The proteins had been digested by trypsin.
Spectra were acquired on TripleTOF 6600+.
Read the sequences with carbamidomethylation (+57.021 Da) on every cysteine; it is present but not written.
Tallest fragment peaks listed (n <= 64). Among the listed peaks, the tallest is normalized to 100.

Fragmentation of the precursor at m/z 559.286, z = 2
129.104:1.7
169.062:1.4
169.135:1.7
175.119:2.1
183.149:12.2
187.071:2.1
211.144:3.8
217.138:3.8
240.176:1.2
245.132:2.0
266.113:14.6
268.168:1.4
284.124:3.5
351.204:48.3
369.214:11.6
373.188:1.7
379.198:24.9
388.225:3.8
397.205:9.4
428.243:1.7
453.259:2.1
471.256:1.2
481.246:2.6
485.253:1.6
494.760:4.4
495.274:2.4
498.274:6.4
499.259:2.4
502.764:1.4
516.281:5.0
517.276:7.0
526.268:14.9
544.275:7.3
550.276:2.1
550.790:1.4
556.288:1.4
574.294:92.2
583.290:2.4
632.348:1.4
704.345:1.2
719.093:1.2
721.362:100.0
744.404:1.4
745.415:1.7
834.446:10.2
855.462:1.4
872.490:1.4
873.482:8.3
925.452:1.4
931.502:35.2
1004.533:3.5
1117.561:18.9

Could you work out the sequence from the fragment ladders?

The neutral mass calculated from the precursor m/z 559.286 and charge 2+ is 1116.557 Da.

y ladder, starting at 19.018 for water plus a proton, read from the C-terminus:
y1 175.119: +156.101 = R
y3 388.225: +213.106 = perhaps G + R, or N + V (order unknown)
y4 517.276: +129.051 = E
y5 574.294: +57.018 = G
y6 721.362: +147.068 = F
y7 834.446: +113.084 = L/I
y8 931.502: +97.056 = P
Step from the final y ion to the whole peptide (MH+): 186.06 = perhaps W, or A + D, or E + G (order unknown)

From a start of one proton (1.007), the b ions read from the N-terminal end:
b ion 187.071: +186.064 = perhaps W, or A + D, or E + G (order unknown)
b ion 284.124: +97.053 = P
b ion 397.205: +113.081 = L/I
b ion 544.275: +147.070 = F

Reading, N- to C-terminus: [gap 186.064]PLFGE[gap 213.106]R (unresolved stretches are given as masses). Mass does not tell L from I, so L stands for either.

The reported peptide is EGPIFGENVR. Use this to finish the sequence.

186.064 = EG (calculated 186.064)
213.106 = NV (calculated 213.111)
Total: 1116.556 Da calculated, 1116.557 Da from the precursor.

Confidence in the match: confident
Labelled peaks: y1 at 175.119, y3 at 388.225, y4 at 517.276, y5 at 574.294, y6 at 721.362, y7 at 834.446, y8 at 931.502, y9^2+ at 494.760, b2 at 187.071, b3 at 284.124, b4 at 397.205, b5 at 544.275, y4-H2O at 499.259, y5-H2O at 556.288, y6-NH3 at 704.345, b2-H2O at 169.062, b3-H2O at 266.113, b4-H2O at 379.198, b5-H2O at 526.268, b6-H2O at 583.290, b9-H2O at 925.452, a4 at 369.214, a5 at 516.281, p-H2O^2+ at 550.276, p at 1117.561, PI-CO internal at 183.149, PI internal at 211.144, GPI internal at 268.168